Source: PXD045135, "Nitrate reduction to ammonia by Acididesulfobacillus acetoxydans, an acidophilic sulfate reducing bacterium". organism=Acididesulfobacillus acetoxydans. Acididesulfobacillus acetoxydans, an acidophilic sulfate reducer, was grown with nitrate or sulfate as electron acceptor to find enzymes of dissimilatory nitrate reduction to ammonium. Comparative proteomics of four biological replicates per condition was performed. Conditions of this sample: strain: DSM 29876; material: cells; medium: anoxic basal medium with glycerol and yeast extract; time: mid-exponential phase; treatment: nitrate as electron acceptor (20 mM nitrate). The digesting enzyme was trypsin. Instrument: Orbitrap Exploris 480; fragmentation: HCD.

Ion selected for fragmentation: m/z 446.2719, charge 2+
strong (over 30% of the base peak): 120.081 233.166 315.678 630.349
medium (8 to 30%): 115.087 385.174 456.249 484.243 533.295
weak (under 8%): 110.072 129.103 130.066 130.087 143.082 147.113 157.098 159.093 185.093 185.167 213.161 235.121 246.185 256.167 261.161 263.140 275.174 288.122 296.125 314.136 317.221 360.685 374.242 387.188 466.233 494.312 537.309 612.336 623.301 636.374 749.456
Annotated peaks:
147.11	y1 +K
275.17	y2 +Q
374.24	y3 +V
537.31	y4 +Y
636.37	y5 +V
749.46	y6 +L
143.08	b2 +AA
256.17	b3 +L
129.10	y1-18
130.09	y1-17
115.09	a2
Peptide: AALVYVQK
Posterior probability: 0.90
Alternatives: n/a
Precursor mass error: +7.5 ppm | Protein match: Penicillin binding protein transpeptidase domain (DEACI_0195, A0A8S0WQV9) | Protein's organism: Acididesulfobacillus acetoxydans | Precursor neutral mass: 890.529 Da